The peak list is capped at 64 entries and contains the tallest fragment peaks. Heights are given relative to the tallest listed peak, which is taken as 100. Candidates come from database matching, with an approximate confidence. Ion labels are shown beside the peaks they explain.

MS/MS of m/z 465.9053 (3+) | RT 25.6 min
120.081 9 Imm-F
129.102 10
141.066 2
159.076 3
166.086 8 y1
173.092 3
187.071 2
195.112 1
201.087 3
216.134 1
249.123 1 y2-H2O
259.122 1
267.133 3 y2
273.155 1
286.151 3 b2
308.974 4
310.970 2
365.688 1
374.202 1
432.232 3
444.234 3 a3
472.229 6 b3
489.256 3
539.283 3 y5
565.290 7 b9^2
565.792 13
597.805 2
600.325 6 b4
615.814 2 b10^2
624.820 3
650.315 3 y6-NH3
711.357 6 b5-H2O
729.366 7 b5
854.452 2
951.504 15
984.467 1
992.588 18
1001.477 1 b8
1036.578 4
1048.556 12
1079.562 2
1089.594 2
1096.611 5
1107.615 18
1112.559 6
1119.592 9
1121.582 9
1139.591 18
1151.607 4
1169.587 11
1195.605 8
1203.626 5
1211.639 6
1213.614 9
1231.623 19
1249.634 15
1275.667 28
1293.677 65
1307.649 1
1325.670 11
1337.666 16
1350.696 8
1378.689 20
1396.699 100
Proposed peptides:
1. REWKEQGSKTF: 0.90
Modified residues: none
Calculated mass: 1394.6943 Da
Error: -0.1 ppm
From protein: Delta(24)-sterol reductase (DHCR24, Q15392)
Residues: 79-89

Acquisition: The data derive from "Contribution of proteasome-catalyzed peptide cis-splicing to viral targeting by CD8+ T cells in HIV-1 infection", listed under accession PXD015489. Organism of origin: Homo sapiens. Cells lysed, HLA-I complexes immunoprecipitated with W6/32, peptides acid-eluted, RP-HPLC fractionated (odd/even pools without beta2-microglobulin), label-free LC-MS/MS on Orbitrap Fusion Lumos with de novo sequencing. Sample conditions: strain: C8166; material: T cell line cells; treatment: uninfected; extract: HLA class I-bound peptides (W6/32 immunoprecipitation). Proteolytic digestion was not part of the sample preparation. The spectra were recorded on Orbitrap Fusion Lumos.